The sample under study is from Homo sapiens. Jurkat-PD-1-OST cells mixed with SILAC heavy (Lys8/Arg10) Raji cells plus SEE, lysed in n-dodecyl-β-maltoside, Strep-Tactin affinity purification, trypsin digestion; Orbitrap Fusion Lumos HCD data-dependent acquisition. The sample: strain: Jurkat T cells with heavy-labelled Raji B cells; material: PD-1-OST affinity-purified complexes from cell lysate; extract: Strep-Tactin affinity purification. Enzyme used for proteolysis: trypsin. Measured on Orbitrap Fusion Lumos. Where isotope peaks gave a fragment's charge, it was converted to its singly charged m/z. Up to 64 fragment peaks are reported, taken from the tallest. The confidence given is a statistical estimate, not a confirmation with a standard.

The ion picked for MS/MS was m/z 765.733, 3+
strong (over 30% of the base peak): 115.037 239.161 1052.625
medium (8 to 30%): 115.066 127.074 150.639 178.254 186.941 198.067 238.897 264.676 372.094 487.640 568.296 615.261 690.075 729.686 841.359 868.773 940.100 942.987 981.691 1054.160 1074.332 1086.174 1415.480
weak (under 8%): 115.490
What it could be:
* VEEQEPELTSTPNFVVEVIK[Label:13C(6)15N(2)] (confidence 60%)
Precursor neutral mass: 2294.177 Da
Labelled peaks: 1052.63 is y9 | 615.26 is b5 | 841.36 is b7 +PE